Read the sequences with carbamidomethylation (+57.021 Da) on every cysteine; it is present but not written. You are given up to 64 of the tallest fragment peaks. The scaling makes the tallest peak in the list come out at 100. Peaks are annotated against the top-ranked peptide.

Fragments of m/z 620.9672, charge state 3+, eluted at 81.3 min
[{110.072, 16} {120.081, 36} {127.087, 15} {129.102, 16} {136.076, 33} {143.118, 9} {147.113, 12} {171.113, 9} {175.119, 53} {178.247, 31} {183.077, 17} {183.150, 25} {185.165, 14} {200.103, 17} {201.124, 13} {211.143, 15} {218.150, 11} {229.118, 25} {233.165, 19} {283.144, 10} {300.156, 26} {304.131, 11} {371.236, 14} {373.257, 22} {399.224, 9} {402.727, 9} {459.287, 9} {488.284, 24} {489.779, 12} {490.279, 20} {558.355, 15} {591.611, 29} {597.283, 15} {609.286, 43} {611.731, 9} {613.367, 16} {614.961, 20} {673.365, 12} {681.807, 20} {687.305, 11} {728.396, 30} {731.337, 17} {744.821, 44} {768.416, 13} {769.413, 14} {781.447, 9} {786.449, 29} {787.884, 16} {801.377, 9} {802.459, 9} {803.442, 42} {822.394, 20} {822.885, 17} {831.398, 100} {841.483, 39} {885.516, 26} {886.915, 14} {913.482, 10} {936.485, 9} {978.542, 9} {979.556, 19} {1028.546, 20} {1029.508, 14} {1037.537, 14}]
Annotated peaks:
* 175.119 = y1 +R
* 373.257 = y3 +VV
* 488.284 = y4 +D
* 681.807 = y11²⁺
* 731.337 = y12²⁺ +V
* 787.884 = y13²⁺ +L
* 831.398 = y14²⁺ +S
* 597.283 = y15³⁺ +Q
* 200.103 = b2 +AQ
* 822.394 = y14-H2O²⁺
* 822.885 = y14-NH3²⁺
* 886.915 = y15-NH3²⁺
* 183.077 = b2-NH3
* 614.961 = p-H2O³⁺
* 136.076 = immonium Y
Proposed sequence: AQSLVGYQLYPDDVVR plus a calcium ion in place of two protons (+37.947 Da), site not determined 40%; anything else 60%
Measured neutral mass: 1859.880 Da

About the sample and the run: Origin (species): Moorella thermoacetica ATCC 39073. Sample conditions: strain: ATCC 39073. Digested with trypsin. The measurements used Orbitrap Fusion Lumos as the mass spectrometer and HCD for fragmentation.